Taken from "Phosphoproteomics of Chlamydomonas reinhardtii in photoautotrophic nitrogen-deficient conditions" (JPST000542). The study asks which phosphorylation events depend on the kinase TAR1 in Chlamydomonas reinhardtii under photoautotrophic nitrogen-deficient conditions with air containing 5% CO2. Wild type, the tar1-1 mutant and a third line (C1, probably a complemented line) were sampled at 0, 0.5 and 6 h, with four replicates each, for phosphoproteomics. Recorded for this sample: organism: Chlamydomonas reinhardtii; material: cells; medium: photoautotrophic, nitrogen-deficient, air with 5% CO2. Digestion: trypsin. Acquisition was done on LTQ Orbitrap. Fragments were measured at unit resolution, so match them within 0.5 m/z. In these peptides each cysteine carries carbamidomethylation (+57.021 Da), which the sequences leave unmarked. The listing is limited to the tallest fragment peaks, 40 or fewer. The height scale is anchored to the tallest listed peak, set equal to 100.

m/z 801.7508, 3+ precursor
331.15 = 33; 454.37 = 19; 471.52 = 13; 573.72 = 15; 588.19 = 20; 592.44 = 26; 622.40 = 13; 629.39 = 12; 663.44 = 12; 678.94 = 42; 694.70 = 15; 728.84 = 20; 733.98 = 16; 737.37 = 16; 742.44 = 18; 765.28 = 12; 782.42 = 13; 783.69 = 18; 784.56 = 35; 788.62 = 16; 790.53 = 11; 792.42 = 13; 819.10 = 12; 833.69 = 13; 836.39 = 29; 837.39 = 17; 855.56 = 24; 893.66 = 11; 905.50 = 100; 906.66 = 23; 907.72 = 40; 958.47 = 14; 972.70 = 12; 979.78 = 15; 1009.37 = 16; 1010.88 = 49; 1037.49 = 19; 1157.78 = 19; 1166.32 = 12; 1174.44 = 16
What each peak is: 331.15 y3 +PSK | 737.37 y7 | 905.50 y9 +PA | 629.39 y13^2 | 784.56 y17^2 | 855.56 y19^2 +AA | 1010.88 y23^2 | 765.28 b10 | 836.39 b11 +A | 907.72 b12 +A | 958.47 y10-H2O | 1157.78 y27-H2O^2 | 622.40 b16^2 or y6-H2O | 837.39 b11 iso1 | 906.66 y9 iso1
Leading candidate: AVAAAPAAAAAAPAAPALAPAPS[Phospho]AAPSK
Assignment confidence: leaning
Also possible: AVAAAPAAAAAAPAAPALAPAPSAAPS[Phospho]K (doubtful)
The peaks do not settle the modification site.